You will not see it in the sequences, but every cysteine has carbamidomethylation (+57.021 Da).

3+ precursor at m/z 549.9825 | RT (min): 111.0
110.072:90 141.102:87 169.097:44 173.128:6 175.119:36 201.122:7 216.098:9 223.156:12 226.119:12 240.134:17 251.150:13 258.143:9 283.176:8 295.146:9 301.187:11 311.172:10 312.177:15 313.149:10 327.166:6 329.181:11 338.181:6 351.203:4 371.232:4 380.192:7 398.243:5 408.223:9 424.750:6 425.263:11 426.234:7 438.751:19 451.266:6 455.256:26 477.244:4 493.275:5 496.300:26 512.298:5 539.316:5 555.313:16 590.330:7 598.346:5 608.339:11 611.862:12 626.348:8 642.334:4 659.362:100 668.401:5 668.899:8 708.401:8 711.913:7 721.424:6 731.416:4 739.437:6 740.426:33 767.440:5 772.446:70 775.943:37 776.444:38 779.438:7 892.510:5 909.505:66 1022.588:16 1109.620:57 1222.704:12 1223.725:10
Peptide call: PAGSLISLHIYALHR - 99%
Molecular formula: C76H122N22O19
Theoretical neutral mass: 1646.9257 Da
Precursor mass error: +0.0 ppm
Intensity explained: 89%
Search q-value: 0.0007
Protein match: Cytochrome P450 4B1 (Cyp4b1, Q64462)
Precursor neutral mass: 1646.926 Da
Termini: one end was not made by the enzyme
Ions assigned: {"y5": 659.362, "Imm-H": 110.072, "a2": 141.102, "y6": 772.446, "y7": 909.505, "y9": 1109.620, "b2": 169.097, "y14++ iso1": 776.444, "y14++": 775.943, "y1": 175.119, "y13++": 740.426, "y7++": 455.256, "y4": 496.300, "b9++": 438.751, "int GSL-H2O": 240.134, "y8": 1022.588, "y9++": 555.313, "y2": 312.177, "int LH": 251.150, "b3": 226.119, "y10": 1222.704, "y10++": 611.862, "int LH-CO": 223.156, "b7-H2O": 608.339, "int AGSL": 329.181, "y3": 425.263, "b4": 313.149, "int AGS": 216.098, "int GSL": 258.143, "b5-H2O": 408.223, "b7": 626.348, "y11++ iso1": 668.899, "b5": 426.234, "int SL": 201.122, "y12++": 711.913, "b8-H2O": 721.424, "int SL-CO": 173.128, "int SLH": 338.181, "b8": 739.437, "int ISLH": 451.266, "y11++": 668.401, "b6": 539.316, "y5-NH3": 642.334, "y13-H2O++": 731.416, "int GSLI": 371.232}

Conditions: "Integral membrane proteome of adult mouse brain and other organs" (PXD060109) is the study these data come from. The sample material stems from Mus musculus. The sample: genotype: wild type; material: kidney; extract: integral membrane fraction (carbonate-extracted); time: adult. Enzyme used for proteolysis: trypsin.